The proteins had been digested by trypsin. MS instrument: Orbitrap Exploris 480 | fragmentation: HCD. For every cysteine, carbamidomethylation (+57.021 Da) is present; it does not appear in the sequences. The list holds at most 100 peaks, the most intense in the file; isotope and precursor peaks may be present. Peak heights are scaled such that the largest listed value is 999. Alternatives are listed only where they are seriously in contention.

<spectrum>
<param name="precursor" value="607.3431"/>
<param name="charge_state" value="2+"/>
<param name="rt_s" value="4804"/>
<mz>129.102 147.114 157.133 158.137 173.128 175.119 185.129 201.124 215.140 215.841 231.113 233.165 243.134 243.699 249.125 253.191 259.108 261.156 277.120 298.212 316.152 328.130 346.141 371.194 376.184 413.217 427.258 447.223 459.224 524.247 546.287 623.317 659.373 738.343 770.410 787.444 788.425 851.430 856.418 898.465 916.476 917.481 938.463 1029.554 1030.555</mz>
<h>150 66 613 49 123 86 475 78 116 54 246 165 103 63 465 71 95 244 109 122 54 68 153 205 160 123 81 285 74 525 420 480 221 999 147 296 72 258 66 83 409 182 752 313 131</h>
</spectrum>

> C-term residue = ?
Lysine, K.

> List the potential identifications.
ALLEQIVADNK [almost certain, 99%]

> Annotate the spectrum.
a2+ at 157.133; b2+ at 185.129; y5+ at 546.287; y8+ at 916.476; y9+ at 1029.554; y7+ at 787.444; y4+ at 447.223; y2+ at 261.156; y6+ at 659.373; internal LEQ at 371.194; y8+ isotope at 917.481; y3+ at 376.184; y1-H2O+ at 129.102; y7-NH3+ at 770.410; y9+ isotope at 1030.555; b3+ at 298.212; internal LE-CO at 215.140; internal LE at 243.134; y8-H2O+ at 898.465; b4+ at 427.258; y1+ at 147.114; a2+ isotope at 158.137
Probably co-isolated: EFSIDVGYER, 2+, precursor 607.79. Ions: y1+ at 175.119; b2+ at 277.120; y4+ at 524.247; y5+ at 623.317; y6+ at 738.343; y7+ at 851.430; y8+ at 938.463